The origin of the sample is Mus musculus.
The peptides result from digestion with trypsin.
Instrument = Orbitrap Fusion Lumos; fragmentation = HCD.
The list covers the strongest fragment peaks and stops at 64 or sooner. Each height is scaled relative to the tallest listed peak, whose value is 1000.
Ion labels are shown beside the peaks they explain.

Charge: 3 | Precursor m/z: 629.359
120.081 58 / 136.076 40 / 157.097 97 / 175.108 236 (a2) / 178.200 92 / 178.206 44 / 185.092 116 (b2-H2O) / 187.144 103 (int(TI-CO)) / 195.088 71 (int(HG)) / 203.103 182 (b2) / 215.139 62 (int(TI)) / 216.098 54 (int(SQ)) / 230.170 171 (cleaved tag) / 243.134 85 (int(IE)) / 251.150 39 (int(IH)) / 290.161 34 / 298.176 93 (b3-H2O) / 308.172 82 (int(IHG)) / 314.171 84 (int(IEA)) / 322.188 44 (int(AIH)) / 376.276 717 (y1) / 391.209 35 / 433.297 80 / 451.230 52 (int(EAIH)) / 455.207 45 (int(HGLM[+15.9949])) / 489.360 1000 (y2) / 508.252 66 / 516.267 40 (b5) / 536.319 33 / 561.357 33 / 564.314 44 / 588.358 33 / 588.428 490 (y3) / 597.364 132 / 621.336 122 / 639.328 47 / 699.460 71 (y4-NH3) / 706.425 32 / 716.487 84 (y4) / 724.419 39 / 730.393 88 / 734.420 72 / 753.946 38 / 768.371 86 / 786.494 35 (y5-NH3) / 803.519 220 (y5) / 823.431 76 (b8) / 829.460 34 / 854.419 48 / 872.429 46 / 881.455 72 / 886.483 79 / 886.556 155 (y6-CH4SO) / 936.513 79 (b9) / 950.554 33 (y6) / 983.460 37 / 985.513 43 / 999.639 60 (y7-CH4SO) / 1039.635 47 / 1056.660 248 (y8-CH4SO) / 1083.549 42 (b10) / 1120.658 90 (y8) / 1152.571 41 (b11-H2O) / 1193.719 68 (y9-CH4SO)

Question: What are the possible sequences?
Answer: TTIEAIHGLM[+15.9949]SQVIK[+229.1629] (prob. 99%)

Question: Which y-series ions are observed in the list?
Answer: y1, y2, y3, y4, y5, y6 and y8.

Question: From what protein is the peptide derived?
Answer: COP9 signalosome complex subunit 5 (Cops5, O35864), residues 310 to 324.

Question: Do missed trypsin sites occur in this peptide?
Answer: No.